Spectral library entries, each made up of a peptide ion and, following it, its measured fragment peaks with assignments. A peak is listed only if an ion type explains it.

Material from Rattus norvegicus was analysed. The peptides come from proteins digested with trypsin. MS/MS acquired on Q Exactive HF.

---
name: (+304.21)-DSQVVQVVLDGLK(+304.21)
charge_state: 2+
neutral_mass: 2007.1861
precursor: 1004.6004
m_z: [305.2146, 420.2417, 621.4260, 635.3328, 706.4059, 734.4012, 736.4529, 833.4692, 849.5385, 948.6055, 961.5289, 1047.6731, 1060.5968, 1159.6639, 1175.7329, 1272.7520, 1274.8029, 1387.7773, 2008.1937]
rel: [12, 22, 55, 33, 12, 52, 25, 46, 26, 28, 48, 14, 46, 32, 18, 9, 14, 23, 100]
ann: ["cleaved tag", "b1", "y3", "b3", "a4", "b4", "y4", "b5", "y5", "y6", "b6", "y7", "b7", "b8", "y8", "b9", "y9", "b10", "parent"]
How sure: firm, 99%

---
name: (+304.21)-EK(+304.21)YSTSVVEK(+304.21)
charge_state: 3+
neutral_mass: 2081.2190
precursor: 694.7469
m_z: [305.2145, 434.2571, 451.3199, 580.3621, 679.4330, 778.4964, 865.5325, 1053.6122, 1116.6548, 1216.6801, 1217.7012, 1286.7245, 1304.7341, 1375.8112, 1385.7954, 1403.8044, 1502.8741, 1631.9139, 2082.2271]
rel: [13, 12, 24, 17, 15, 6, 8, 6, 8, 10, 7, 6, 20, 8, 7, 21, 13, 13, 100]
ann: ["cleaved tag", "b1", "y1", "y2", "y3", "y4", "y5", "y7", "b4", "y8", "b5", "b6-H2O", "b6", "a7", "b7-H2O", "b7", "b8", "b9", "parent"]
How sure: firm, 99%